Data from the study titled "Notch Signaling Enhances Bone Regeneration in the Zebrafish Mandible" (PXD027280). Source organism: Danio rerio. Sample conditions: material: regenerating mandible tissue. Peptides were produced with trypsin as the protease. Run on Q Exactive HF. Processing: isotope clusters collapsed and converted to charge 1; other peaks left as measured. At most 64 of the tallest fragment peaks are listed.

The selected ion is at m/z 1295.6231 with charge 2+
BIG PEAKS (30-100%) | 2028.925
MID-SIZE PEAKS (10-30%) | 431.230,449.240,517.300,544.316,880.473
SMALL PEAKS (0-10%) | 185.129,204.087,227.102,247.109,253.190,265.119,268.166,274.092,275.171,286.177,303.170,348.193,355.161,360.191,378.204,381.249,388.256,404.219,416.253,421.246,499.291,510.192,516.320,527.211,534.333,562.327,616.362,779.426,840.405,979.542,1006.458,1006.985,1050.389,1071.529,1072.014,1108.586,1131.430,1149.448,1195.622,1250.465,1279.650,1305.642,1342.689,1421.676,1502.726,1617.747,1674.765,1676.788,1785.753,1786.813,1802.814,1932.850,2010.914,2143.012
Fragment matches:
ion	m/z
y2 +QK	275.171
y3 +L	388.256
y4 +E	517.300
y5 +V	616.362
y6 +Y	779.426
y7 +T	880.473
y8 +V	979.542
y9 +E	1108.586
y10 +S	1195.622
y11 +F	1342.689
y12 +C[+57.0215]	1502.726
y13 +D	1617.747
y14 +G	1674.765
y15 +Q	1802.814
y17 +PE	2028.925
b2 +AL	185.129
b3 +Y	348.193
b4 +T	449.240
b5 +L	562.327
y4-H2O	499.291
y17-H2O	2010.914
y17-NH3++	1006.458
b4-H2O	431.230
b5-H2O	544.316
a4	421.246
int PE	227.102
int YT-H2O	247.109
int YT	265.119
int PEQ	355.161
int LYT-H2O	360.191
int LYT	378.204
int PEQGD	527.211
ID: ALYTLPEQGDC[+57.0215]FSEVTYVELQK (almost certain)
Elemental formula: C116H176N26O39S
Backbone bonds with an ion: 18 of 21
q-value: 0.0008
Source protein: Heterogeneous nuclear ribonucleoprotein U (hnrnpub, Q5RHQ7)